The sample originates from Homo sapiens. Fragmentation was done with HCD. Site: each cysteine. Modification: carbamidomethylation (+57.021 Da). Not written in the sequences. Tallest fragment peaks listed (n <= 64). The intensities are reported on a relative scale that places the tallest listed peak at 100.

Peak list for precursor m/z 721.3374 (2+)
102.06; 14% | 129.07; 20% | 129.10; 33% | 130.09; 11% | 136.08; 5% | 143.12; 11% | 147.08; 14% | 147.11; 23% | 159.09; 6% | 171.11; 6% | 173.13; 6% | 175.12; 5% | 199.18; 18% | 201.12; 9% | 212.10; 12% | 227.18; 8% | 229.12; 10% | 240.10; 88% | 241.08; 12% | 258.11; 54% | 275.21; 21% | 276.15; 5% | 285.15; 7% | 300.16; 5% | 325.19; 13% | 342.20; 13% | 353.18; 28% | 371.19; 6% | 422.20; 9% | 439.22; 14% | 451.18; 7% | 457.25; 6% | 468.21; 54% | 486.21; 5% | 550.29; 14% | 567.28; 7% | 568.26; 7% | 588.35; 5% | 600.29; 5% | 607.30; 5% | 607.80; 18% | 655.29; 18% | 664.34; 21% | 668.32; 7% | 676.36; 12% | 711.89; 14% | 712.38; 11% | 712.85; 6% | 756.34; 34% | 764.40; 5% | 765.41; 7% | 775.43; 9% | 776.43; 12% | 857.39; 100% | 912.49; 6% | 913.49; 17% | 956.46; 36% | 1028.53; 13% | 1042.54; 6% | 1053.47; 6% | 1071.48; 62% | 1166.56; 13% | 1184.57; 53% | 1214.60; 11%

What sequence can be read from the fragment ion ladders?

The precursor, m/z 721.3374 with charge state 2+, has neutral mass 1440.660 Da.

y series, C-terminal residue first, counted from water plus a proton (19.018):
y1 147.11: +128.09 = K
y2 276.15: +129.04 = E
y3 439.22: +163.07 = Y
y4 568.26: +129.04 = E
y5 655.29: +87.03 = S
y6 756.34: +101.05 = T
y7 857.39: +101.05 = T
y8 956.46: +99.07 = V
y9 1071.48: +115.02 = D
y10 1184.57: +113.09 = L/I
Taking the last y ion from MH+ leaves 257.10 = a mass that would fit A + W, or C(+57.02) + P, or E + Q

b series (read from the N-terminus; start 1.007, a proton):
b2 258.11: +257.10 = a mass that would fit A + W, or C(+57.02) + P, or E + Q
b3 371.19: +113.08 = L/I
b4 486.21: +115.02 = D

Sequence with mass gaps: (257.10 Da)LDVTTSEYEK. L stands for leucine or isoleucine, which have the same mass.

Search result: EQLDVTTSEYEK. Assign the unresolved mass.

257.10 Da is EQ, whose residues add up to 257.101.
Whole peptide: calculated 1440.662 Da, measured 1440.660.

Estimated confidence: very high
Peak annotations: a1 at 102.06; y1-H2O at 129.10; y1-NH3 at 130.09; Y immonium at 136.08; y1 at 147.11; internal VT-CO at 173.13; internal VT at 201.12; internal LD at 229.12; b2-H2O at 240.10; b2-NH3 at 241.08; b2 at 258.11; y2 at 276.15; b3-H2O at 353.18; b3 at 371.19; y3 at 439.22; b4-H2O at 468.21; b4 at 486.21; b5-H2O at 567.28; y4 at 568.26; y5 at 655.29; b6-H2O at 668.32; y6 at 756.34; y7 at 857.39; y8 at 956.46; y9-H2O at 1053.47; y9 at 1071.48; y10-H2O at 1166.56; y10 at 1184.57